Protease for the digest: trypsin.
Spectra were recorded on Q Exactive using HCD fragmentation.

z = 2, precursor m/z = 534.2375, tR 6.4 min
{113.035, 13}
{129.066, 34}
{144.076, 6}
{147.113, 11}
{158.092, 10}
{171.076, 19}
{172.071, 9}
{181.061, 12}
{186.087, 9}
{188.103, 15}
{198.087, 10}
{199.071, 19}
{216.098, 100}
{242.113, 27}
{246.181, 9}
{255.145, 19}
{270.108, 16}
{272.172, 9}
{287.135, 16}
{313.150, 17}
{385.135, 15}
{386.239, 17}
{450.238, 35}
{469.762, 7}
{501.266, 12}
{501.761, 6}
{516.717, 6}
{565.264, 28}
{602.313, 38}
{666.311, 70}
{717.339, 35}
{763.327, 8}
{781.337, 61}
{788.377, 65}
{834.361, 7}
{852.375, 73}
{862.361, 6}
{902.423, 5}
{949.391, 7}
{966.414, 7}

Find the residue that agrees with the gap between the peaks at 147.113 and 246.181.
For a gap of 99.068, the match is valine (V), with residue mass 99.068.

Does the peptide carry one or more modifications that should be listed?
Yes. Present: oxidation on M8.

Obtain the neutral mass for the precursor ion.
1066.460 Da, which is the difference m/z − 1.00728 multiplied by 2.

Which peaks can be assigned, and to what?
y1: 147.113
internal NA-CO: 158.092
internal NA: 186.087
a2: 188.103
b2-H2O: 198.087
b2-NH3: 199.071
b2: 216.098
y2: 246.181
b3-NH3: 270.108
b3: 287.135
b4-NH3: 385.135
y4-CH4SO: 386.239
y4: 450.238
y5-CH4SO: 501.266
y5: 565.264
y6-CH4SO: 602.313
y6: 666.311
y7-CH4SO: 717.339
y7-H2O: 763.327
y7: 781.337
y8-CH4SO: 788.377
y8-H2O: 834.361
y8: 852.375
y9-CH4SO: 902.423
y9-NH3: 949.391
y9: 966.414

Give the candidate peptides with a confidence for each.
TNADTDGM(+15.99)VK [0.99]

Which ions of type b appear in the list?
b2 and b3.

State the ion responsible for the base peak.
Peak at m/z 216.098, assigned b2: the first 2 residues (TN), charge 1+.

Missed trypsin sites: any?
The peptide contains none.

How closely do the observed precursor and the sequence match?
The m/z calculates to 534.2373, so the error is +0.3 ppm.